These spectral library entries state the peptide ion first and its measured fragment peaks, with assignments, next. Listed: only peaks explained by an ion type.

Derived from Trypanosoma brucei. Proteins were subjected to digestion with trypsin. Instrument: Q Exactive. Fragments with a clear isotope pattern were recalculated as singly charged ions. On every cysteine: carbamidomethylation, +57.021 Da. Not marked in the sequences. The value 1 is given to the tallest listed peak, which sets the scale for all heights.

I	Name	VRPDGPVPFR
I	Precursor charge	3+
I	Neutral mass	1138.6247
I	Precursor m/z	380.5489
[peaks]
	120.081=0.118 = F immonium
	175.119=0.285 = y1
	210.124=0.104 = y3^2
	217.134=0.056 = internal-PF-28
	239.151=0.061 = b2-17
	245.130=0.034 = internal-PF
	256.178=0.036 = b2
	305.162=0.041 = y2-17
	322.188=0.103 = y2
	402.212=0.062 = y3-17
	419.241=0.778 = y3
	468.257=0.110 = b4
	497.285=0.046 = a5
	518.311=0.094 = y4
	525.279=1.000 = b5
	622.332=0.230 = b6
Assignment confidence: 99%

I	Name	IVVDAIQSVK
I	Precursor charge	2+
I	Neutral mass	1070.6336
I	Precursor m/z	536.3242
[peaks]
	129.103=0.138 = y1-18
	147.113=0.086 = y1
	157.134=0.091 = internal-AI-28
	185.130=0.079 = internal-AI
	185.165=0.995 = a2
	187.108=0.070 = internal-SV
	213.160=0.518 = b2
	215.103=0.063 = internal-VD
	286.141=0.078 = internal-VDA
	333.213=0.140 = y3
	399.226=0.064 = internal-VDAI
	461.273=0.139 = y4
	574.356=0.074 = y5
	645.394=0.257 = y6
	760.422=0.408 = y7
	859.489=1.000 = y8
	958.556=0.147 = y9
Assignment confidence: 99%